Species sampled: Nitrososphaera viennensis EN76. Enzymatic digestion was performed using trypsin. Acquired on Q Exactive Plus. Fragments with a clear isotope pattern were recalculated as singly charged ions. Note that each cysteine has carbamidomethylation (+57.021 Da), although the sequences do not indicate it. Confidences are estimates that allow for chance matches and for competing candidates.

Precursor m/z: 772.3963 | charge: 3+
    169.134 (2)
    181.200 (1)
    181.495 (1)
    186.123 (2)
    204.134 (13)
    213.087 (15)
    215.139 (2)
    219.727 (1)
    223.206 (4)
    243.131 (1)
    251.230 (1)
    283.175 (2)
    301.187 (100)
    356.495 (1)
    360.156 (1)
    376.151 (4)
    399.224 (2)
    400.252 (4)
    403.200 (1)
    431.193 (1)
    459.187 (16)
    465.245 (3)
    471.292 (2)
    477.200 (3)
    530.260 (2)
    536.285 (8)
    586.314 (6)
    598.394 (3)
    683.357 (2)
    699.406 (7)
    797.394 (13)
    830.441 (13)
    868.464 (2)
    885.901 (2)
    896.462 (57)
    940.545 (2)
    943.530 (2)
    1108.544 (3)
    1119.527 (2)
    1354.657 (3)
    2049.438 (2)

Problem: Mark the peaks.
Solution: 204.134 [y2 +GK]; 301.187 [y3 +P]; 400.252 [y4 +V]; 471.292 [y5 +A]; 586.314 [y6 +D]; 699.406 [y7 +L]; 830.441 [y8 +M]; 943.530 [y9 +L]; 465.245 [b4]; 536.285 [b5 +A]; 683.357 [b6 +F]; 797.394 [b7 +N]; 896.462 [b8 +V]; 1108.544 [b10 +PD]; 186.123 [y2-H2O]; 283.175 [y3-H2O]; 1354.657 [b12-H2O]; 868.464 [a8]; 213.087 [internal PD]; 215.139 [internal TL]; 360.156 [internal MLD]; 376.151 [internal PDY]; 399.224 [internal LDAV]; 431.193 [internal MLDA]; 477.200 [internal PDYT]

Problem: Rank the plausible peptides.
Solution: DVIHAFNVPDYTLMLDAVPGK
Conf.: secure, 99%

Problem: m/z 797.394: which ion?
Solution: For m/z 797.394, the assignment is b7: the first 7 residues (DVIHAFN), charge 1+.

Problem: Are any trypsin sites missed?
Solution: None were missed.